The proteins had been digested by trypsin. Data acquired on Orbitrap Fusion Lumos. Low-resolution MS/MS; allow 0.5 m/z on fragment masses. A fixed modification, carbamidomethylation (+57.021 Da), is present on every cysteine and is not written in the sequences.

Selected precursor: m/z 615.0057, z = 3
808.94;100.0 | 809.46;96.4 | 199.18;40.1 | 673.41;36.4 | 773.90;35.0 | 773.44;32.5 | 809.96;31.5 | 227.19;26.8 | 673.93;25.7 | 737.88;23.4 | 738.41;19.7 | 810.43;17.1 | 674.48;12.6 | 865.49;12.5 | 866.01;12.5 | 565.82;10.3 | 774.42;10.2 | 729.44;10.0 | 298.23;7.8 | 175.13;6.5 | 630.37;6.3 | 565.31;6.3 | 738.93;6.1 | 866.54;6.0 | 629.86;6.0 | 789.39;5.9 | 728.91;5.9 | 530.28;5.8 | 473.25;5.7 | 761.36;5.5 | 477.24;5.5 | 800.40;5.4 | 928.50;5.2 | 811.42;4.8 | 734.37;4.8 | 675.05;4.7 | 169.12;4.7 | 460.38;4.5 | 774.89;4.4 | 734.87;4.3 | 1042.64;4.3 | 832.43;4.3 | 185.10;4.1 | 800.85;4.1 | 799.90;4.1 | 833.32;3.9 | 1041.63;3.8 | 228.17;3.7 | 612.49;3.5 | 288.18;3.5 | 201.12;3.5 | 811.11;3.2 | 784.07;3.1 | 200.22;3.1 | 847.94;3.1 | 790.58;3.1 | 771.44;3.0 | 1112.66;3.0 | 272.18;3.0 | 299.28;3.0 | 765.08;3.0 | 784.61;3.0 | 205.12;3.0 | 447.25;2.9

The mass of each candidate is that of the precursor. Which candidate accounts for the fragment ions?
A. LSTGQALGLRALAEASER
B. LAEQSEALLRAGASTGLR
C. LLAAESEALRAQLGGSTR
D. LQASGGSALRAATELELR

C
Matches among the b and y ions: 4 for A, 6 for B, 15 for C and 4 for D.

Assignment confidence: 0.99
Assignments:
175.13	y1
199.18	a2
227.19	b2
298.23	b3
473.25	y9 2+
477.24	y5
565.82	y11 2+
629.86	y12 2+
673.41	y13 2+
737.88	y14 2+
771.44	y8-H2O
773.90	y15 2+
784.61	b16 2+
789.39	y8
790.58	y8 13C
808.94	y16 2+
865.49	y17 2+